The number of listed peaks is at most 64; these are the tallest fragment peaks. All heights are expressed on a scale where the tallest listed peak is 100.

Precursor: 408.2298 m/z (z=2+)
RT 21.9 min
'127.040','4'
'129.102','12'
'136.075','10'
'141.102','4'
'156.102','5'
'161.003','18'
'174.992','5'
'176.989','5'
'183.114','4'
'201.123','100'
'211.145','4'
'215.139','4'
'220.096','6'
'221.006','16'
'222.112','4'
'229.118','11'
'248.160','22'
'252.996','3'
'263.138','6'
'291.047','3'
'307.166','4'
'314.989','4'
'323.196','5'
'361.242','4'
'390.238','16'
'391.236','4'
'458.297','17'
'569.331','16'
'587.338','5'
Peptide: DIEPLTK
ID confidence: high
Elemental formula: C36H62N8O13 | Theoretical neutral mass: 814.4436 Da | Share of listed intensity explained: 61% | Termini: one end was not made by the enzyme | Order not fixed by the main ion series: D1-I2, T6-K7
Assignments: 201.123 is a(2) | 248.160 is y(2) | 458.297 is y(4) | 569.331 is y(5)-H2O | 129.102 is y(1)-H2O | 229.118 is b(2) | 587.338 is y(5) | 215.139 is internal-LT | 211.145 is internal-PL | 361.242 is y(3)

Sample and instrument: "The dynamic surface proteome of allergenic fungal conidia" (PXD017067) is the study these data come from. The sample: material: resting conidia. Proteins were cut into peptides with trypsin. The spectra were recorded on Q Exactive.